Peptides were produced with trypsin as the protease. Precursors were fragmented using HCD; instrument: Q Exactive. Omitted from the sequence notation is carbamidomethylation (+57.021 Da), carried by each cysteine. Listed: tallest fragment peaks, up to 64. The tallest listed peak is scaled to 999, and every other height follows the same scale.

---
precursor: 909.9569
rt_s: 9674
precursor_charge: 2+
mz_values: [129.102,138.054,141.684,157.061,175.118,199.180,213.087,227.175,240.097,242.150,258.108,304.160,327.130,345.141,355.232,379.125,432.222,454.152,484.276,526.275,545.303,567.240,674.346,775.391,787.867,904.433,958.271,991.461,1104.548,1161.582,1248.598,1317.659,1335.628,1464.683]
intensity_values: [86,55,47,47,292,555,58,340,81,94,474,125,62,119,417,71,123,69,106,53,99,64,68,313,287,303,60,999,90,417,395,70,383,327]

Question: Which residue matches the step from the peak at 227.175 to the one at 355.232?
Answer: Subtraction gives 128.057, which matches the residue mass of glutamine (Q) (128.059).

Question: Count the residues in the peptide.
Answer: The peptide is 16 residues long.

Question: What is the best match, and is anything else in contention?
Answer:
1. LLQESSGLSETELQER [confident]

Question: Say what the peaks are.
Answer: 175.118 y1, 199.180 a2, 227.175 b2, 240.097 int. QE-H2O, 242.150 int. LQ, 258.108 int. QE, 304.160 y2, 327.130 int. QES-H2O, 345.141 int. QES, 355.232 b3, 432.222 y3, 484.276 b4, 545.303 y4, 674.346 y5, 775.391 y6, 787.867 y14-H2O^2, 904.433 y7, 991.461 y8, 1104.548 y9, 1161.582 y10, 1248.598 y11, 1335.628 y12, 1464.683 y13

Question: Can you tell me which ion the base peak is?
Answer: What appears at m/z 991.461 is y8, namely the last 8 residues (SETELQER), charge 1+.

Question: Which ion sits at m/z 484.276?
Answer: The m/z 484.276 peak is b4, meaning the first 4 residues (LLQE), charge 1+.

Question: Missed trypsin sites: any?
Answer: There are none.